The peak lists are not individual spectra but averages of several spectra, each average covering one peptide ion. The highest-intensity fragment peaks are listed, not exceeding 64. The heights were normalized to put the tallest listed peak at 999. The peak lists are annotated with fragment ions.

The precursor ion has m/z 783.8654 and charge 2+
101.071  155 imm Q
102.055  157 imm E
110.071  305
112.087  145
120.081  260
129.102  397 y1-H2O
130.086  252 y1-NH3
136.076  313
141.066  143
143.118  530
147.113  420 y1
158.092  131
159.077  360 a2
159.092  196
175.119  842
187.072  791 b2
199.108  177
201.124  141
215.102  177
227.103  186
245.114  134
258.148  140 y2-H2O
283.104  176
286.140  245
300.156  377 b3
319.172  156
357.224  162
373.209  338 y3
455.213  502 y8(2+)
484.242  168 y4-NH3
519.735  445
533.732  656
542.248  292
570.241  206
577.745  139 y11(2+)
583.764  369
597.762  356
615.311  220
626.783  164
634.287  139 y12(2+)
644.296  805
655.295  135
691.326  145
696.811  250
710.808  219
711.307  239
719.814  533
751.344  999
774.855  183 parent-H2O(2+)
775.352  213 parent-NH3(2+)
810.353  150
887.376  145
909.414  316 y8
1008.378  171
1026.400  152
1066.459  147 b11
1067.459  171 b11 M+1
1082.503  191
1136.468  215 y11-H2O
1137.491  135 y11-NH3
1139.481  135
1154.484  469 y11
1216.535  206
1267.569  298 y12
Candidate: GEILGGMAAVEQPEK + a potassium ion in place of a proton (+37.956 Da) (site open) (confident)
Protein match: Small ribosomal subunit protein uS3 (rpsC, P0A7V3)
Residues: 205-219

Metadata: The sample is from Escherichia coli. Fragmented by HCD.